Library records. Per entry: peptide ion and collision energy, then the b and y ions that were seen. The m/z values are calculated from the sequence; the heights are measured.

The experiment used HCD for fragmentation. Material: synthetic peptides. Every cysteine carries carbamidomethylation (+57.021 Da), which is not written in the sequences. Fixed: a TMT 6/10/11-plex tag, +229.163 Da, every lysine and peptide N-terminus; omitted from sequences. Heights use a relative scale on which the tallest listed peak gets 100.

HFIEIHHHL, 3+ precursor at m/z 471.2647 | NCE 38
    132.102,3% = y1
    184.118,8% = b1++
    257.652,8% = b2++
    269.161,38% = y2
    272.143,7% = y4++
    314.194,3% = b3++
    328.685,2% = y5++
    367.229,100% = b1
    378.716,11% = b4++
    406.220,19% = y3
    503.787,4% = b6++
    514.298,63% = b2
    543.279,6% = y4
    572.317,1% = b7++
    627.382,17% = b3
    656.363,3% = y5
    756.424,37% = b4
    785.405,5% = y6
    869.508,19% = b5
    898.489,2% = y7
    1006.567,8% = b6

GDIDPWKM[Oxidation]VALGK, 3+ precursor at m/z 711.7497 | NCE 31
    376.276,4% = y1
    402.219,10% = b2
    433.297,9% = y2
    515.303,2% = b3
    546.381,8% = y3
    610.894,2% = y7++
    617.418,11% = y4
    630.330,97% = b4
    635.863,12% = b7++
    709.381,5% = b8++
    716.487,5% = y5
    752.460,100% = y9++
    758.915,8% = b9++
    794.434,6% = b10++
    809.973,2% = y10++
    850.976,5% = b11++
    863.522,3% = y6
    866.515,5% = y11++
    879.487,1% = b12++
    913.462,2% = b6

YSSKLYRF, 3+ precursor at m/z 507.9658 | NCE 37
    166.086,8% = y1
    322.187,3% = y2
    393.234,14% = b1
    462.781,100% = b4++
    478.300,3% = y5++
    480.266,5% = b2
    485.251,3% = y3
    519.323,97% = b5++
    521.816,9% = y6++
    565.332,26% = y7++
    567.298,4% = b3
    598.335,7% = y4
    600.855,65% = b6++
    1129.657,7% = y7

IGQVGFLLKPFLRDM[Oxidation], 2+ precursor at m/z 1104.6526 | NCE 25
    343.254,15% = b1
    400.276,4% = b2
    528.334,11% = b3
    627.403,21% = b4
    684.424,4% = b5
    794.387,35% = y6
    831.493,7% = b6
    933.529,9% = y14++
    944.577,10% = b7
    964.616,12% = b13++
    1022.130,100% = b14++
    1057.661,12% = b8
    1151.644,10% = y7
    1264.729,7% = y8
    1377.812,4% = y9
    1414.919,26% = b9
    1581.902,7% = y11
    1772.124,3% = b12

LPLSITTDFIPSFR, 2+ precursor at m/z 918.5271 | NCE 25
    175.119,4% = y1
    343.254,100% = b1
    440.307,2% = b2
    506.272,13% = y4
    553.391,5% = b3
    619.356,2% = y5
    640.423,5% = b4
    747.404,7% = y13++
    753.507,5% = b5
    766.425,23% = y6
    854.555,2% = b6
    881.452,2% = y7
    982.499,1% = y8
    1070.630,13% = b8
    1083.547,4% = y9
    1196.631,2% = y10
    1217.698,2% = b9
    1283.663,2% = y11
    1330.782,3% = b10
    1493.800,13% = y13